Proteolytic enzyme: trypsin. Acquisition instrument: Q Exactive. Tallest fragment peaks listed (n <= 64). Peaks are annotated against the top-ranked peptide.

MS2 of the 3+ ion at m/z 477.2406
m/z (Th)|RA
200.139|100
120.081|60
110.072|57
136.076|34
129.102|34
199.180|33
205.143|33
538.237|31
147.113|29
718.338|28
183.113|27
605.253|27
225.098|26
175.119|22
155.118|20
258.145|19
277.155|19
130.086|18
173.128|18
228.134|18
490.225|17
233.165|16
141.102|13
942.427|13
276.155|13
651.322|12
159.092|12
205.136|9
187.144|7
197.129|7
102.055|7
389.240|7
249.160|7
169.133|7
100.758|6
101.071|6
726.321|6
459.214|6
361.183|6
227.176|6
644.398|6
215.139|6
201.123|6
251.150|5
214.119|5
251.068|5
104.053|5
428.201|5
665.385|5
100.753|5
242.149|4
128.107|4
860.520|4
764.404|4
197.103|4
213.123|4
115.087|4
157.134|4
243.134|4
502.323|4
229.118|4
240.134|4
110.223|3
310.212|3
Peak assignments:
ion	m/z
immonium E	102.06
immonium H	110.07
immonium F	120.08
y1	175.12
a2	200.14
b2	228.13
y3	361.18
y7²⁺	428.20
y4	490.23
y5	605.25
y6	718.34
y8	942.43
Best match: NILFSHLDEGER - almost certain, 99%
Modifications: none
Chemical formula: C62H96N18O21
Measured neutral mass: 1428.700 Da
Order not shown by the fragments: N1-I2, L3-F4, G10-E11